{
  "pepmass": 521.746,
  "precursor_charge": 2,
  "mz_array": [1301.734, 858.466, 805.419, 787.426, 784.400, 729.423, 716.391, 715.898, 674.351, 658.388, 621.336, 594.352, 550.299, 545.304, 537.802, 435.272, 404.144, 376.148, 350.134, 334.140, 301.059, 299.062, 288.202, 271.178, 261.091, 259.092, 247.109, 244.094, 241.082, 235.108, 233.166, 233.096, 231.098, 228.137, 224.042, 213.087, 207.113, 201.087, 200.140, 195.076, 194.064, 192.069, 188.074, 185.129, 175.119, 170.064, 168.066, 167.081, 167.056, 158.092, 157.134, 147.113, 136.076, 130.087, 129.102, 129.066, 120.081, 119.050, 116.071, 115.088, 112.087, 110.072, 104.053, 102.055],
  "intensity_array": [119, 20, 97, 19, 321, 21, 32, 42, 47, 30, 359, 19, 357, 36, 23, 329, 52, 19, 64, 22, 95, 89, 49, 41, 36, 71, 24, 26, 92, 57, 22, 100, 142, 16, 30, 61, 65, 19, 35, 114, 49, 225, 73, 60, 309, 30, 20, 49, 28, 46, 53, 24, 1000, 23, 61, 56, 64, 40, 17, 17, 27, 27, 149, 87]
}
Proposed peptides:
#1 EEYADFIR (secure)
Calculated mass: 1041.4767 Da | Matched intensity: 62% | Cleavages seen: 6 of 7 | Protein match: Valine--tRNA ligase (valS, Q05873) | Residues: 125-132 | Protein's organism: Bacillus subtilis | Precursor neutral mass: 1041.477 Da | Stretches of unproven order: none
Identified fragments:
- a1, 102.055
- imm(R-NH3), 112.087
- imm(F), 120.081
- imm(Y), 136.076
- y1-NH3, 158.092
- y1, 175.119
- int YA-CO, 207.113
- a2, 231.098
- int YA, 235.108
- b2-H2O, 241.082
- b2, 259.092
- y2-NH3, 271.178
- y2, 288.202
- int ADF, 334.140
- int YAD, 350.134
- b3-H2O, 404.144
- y3, 435.272
- y4, 550.299
- y5, 621.336
- y6, 784.400

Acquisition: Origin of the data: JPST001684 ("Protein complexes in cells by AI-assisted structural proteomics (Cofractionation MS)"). Sample species: Bacillus subtilis subsp. subtilis str. 168. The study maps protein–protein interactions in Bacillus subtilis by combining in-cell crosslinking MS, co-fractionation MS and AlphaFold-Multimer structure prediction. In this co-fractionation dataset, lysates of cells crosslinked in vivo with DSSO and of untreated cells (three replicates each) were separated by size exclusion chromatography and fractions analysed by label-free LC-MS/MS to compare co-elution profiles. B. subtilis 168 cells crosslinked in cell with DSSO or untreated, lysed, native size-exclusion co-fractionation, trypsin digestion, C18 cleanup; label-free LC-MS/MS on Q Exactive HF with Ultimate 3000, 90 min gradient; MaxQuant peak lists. The protein sample was treated with trypsin for digestion.